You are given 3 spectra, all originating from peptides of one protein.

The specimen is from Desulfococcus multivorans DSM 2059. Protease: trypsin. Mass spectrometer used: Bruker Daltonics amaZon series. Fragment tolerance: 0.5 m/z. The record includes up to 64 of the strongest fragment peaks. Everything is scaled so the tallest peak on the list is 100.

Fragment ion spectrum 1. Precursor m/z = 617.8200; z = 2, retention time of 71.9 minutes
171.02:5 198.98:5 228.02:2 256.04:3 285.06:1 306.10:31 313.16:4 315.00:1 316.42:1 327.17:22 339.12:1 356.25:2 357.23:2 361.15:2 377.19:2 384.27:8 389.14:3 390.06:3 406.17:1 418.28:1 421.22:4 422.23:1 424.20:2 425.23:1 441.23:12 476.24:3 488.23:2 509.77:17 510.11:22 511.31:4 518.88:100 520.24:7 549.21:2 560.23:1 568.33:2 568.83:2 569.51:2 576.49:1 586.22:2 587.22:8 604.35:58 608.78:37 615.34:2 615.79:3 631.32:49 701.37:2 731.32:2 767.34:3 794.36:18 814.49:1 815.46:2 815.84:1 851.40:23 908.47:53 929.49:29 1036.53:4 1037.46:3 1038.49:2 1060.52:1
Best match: VVQGGYPLDMR, probability 99%
Labelled peaks:
171.02 a2
306.10 y2
327.17 b3
384.27 b4
421.22 y3
422.23 y3 isotope
441.23 b5
509.77 y9-H2O++
518.88 y9++
568.33 y10++
587.22 b6-NH3
604.35 b6
608.78 p-H2O++
631.32 y5
701.37 b7
794.36 y6
814.49 b8
851.40 y7
908.47 y8
929.49 b9
1036.53 y9
1037.46 y9 isotope
1060.52 b10

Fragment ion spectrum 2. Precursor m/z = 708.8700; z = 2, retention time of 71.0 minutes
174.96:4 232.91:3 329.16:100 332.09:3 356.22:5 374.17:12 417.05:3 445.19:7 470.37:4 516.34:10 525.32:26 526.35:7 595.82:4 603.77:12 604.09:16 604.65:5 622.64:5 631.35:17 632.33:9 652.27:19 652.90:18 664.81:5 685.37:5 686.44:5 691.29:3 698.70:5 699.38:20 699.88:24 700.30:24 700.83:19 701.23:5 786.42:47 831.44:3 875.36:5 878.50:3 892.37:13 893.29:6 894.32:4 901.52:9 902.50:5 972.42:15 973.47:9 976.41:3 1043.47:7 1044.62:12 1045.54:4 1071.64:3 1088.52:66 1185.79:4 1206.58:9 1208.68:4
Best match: IPYAADTC[Carbamidomethyl]PVPGR, probability 99%
Labelled peaks:
329.16 y3
356.22 b3-H2O
374.17 b3
445.19 b4
516.34 b5
525.32 y5
526.35 y5 isotope
604.09 y11++
631.35 b6
652.27 y12++
685.37 y6
699.88 p-H2O++
786.42 y7
875.36 b8-NH3
892.37 b8
893.29 b8 isotope
901.52 y8
902.50 y8 isotope
972.42 y9
973.47 y9 isotope
1043.47 y10
1088.52 b10
1206.58 y11

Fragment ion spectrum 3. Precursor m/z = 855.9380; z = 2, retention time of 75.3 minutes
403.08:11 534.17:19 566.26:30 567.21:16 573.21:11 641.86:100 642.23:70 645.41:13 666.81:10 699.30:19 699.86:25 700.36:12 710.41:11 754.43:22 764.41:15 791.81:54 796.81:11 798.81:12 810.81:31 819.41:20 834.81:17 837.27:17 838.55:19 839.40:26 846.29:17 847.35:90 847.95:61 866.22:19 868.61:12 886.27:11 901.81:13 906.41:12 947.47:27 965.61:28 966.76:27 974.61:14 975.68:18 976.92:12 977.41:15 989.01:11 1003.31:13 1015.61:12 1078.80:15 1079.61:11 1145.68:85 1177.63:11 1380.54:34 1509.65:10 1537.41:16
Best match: ALEDHPGVQMVMAQGK, probability 99%
Labelled peaks:
534.17 y5
566.26 b5
573.21 y11++
641.86 y12++
645.41 b6-H2O
699.30 y13++
754.43 b14++
764.41 y7
819.41 b8
847.35 p-H2O++
947.47 b9
1145.68 y11
1177.63 b11
1509.65 y14-NH3

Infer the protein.
sulfate adenylyltransferase (dsmv_0589, S7UPF0).

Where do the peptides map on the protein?
ALEDHPGVQMVMAQGK (148-163), VVQGGYPLDMR (267-277), IPYAADTCPVPGR (324-336).

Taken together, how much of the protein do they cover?
The sequence coverage is 40 of 423 residues, equal to 9%.